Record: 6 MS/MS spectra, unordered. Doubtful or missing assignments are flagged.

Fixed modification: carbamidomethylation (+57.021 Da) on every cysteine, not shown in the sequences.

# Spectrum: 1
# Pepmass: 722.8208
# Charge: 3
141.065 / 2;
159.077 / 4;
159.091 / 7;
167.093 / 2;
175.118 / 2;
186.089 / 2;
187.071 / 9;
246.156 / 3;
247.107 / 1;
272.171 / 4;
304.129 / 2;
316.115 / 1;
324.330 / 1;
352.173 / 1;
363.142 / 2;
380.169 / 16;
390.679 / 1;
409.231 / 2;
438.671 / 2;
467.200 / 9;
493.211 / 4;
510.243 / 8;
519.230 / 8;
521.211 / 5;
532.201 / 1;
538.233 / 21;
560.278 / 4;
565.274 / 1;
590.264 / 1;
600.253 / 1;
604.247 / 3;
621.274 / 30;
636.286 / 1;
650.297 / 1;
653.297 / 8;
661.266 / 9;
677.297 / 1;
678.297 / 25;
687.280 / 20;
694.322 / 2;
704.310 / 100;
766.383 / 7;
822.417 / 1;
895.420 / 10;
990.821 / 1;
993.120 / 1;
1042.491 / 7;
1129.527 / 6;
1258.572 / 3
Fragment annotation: none made
Best candidate: none found

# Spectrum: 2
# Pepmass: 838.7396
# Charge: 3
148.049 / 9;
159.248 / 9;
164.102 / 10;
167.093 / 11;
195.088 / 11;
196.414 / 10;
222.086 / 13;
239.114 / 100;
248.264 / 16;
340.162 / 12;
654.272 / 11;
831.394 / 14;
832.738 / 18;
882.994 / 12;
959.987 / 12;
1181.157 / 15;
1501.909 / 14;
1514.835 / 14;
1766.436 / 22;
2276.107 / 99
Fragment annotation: none made
Best candidate: unassigned

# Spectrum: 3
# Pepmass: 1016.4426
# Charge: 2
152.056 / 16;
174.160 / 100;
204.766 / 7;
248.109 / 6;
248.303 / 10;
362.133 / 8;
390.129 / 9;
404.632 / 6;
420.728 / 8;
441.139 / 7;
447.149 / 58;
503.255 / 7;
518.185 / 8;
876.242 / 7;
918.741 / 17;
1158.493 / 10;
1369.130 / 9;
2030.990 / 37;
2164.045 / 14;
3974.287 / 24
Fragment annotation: none made
Best candidate: unassigned

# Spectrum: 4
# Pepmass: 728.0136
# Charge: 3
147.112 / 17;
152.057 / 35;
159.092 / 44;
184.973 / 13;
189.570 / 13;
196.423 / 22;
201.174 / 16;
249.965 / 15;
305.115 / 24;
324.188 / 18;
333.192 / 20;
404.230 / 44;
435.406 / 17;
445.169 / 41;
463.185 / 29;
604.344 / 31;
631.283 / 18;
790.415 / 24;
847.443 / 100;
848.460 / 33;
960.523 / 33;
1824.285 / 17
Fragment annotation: none made
Best candidate: unknown

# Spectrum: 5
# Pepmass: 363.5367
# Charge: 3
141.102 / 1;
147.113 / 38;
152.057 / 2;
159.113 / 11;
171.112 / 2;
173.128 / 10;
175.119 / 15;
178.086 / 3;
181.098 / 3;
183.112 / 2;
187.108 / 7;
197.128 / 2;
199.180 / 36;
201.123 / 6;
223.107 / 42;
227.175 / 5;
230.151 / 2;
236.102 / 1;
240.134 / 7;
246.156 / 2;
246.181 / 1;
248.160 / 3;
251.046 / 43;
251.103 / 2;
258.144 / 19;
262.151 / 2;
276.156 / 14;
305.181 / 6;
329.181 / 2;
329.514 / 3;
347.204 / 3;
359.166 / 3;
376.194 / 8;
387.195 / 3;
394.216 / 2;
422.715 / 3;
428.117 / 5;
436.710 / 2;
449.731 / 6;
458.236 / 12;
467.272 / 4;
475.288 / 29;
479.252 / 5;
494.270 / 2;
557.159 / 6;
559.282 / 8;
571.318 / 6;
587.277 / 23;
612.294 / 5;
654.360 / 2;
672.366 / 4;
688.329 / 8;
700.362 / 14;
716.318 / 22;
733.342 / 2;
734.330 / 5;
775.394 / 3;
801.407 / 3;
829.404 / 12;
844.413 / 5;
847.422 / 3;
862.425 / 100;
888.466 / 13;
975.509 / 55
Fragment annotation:
mz,ion
147.113,y1
159.113,internal SV-CO
173.128,internal LS-CO
183.112,internal LS-H2O
187.108,internal SV
199.180,a2
201.123,internal LS
227.175,b2
258.144,y2-H2O
276.156,y2
422.715,y7-H2O++
458.236,internal SVRD
479.252,y8-H2O++
775.394,y6
844.413,y7-H2O
862.425,y7
975.509,y8
Best candidate: LLSVRDEEK
Probability: 0.75
Alternative assignments: n/a

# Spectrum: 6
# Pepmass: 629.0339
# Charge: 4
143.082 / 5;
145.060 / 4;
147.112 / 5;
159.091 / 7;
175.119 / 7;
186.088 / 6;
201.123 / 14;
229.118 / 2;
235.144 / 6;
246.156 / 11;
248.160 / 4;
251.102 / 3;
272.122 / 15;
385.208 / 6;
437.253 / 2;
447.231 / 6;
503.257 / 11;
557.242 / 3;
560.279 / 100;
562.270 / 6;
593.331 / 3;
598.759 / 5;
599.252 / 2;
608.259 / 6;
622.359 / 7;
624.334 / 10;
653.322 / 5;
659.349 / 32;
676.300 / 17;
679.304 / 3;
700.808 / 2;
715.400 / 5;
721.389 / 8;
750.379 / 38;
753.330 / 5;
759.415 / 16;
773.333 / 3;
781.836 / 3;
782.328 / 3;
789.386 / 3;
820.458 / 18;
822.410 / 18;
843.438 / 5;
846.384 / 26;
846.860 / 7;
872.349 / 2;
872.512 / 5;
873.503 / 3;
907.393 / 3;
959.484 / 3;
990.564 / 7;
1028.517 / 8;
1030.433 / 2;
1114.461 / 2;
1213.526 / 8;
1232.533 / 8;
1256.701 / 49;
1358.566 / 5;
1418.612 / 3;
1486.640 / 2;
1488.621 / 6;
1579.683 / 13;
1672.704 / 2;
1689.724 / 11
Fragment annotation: none made
Best candidate: unassigned

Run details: Biological source: Caenorhabditis elegans. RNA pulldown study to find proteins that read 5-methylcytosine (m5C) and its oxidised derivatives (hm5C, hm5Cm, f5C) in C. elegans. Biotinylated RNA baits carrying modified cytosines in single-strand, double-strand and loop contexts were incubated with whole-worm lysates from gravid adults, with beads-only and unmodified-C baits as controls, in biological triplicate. The proteins had been digested by trypsin. Spectra were acquired on Q Exactive. Multiply charged fragments may be listed at their singly charged m/z, since the data were charge-deconvoluted.